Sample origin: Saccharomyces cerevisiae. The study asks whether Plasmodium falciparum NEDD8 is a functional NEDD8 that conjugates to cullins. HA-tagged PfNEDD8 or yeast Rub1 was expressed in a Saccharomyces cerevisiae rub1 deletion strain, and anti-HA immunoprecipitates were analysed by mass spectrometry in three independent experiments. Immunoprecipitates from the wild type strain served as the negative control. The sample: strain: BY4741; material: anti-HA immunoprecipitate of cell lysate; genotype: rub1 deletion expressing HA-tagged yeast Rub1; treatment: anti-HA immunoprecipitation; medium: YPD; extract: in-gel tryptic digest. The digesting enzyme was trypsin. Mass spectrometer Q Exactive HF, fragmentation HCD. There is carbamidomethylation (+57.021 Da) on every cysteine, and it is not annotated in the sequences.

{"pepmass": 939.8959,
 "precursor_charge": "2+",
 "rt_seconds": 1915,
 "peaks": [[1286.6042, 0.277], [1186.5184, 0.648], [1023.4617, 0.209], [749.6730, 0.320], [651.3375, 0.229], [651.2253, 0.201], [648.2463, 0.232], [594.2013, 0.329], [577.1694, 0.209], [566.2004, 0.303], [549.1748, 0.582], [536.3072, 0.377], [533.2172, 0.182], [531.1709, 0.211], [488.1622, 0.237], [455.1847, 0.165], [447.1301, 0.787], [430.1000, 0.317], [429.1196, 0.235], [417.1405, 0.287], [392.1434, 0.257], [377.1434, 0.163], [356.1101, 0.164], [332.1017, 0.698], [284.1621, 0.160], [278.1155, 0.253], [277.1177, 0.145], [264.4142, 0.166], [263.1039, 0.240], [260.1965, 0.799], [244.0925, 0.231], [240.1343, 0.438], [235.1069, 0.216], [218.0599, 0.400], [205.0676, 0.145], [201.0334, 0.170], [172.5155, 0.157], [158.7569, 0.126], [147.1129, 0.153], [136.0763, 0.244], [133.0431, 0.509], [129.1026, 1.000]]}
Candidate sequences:
1) CGNDFVYNEEDFEKL (confidence 0.99)
Formula: C82H115N19O30S | Error: -0.3 ppm | Protein match: General negative regulator of transcription subunit 5 (NOT5, Q12514) | Location: 546-560 | Organism: Saccharomyces cerevisiae | Precursor neutral mass: 1877.777 Da
Marked peaks: [(133.04, "a1"), (136.08, "imm Y"), (218.06, "b2"), (235.11, "internal DF-CO"), (244.09, "internal NE"), (260.20, "y2"), (263.10, "internal DF"), (277.12, "internal FE"), (278.12, "internal YN"), (332.10, "b3"), (377.14, "internal NDF"), (392.14, "internal EDF"), (429.12, "b4-H2O"), (430.10, "b4-NH3"), (447.13, "b4"), (488.16, "internal NEED"), (536.31, "y4"), (566.20, "a5"), (577.17, "b5-NH3"), (594.20, "b5"), (651.34, "y5"), (1023.46, "y8"), (1186.52, "y9")]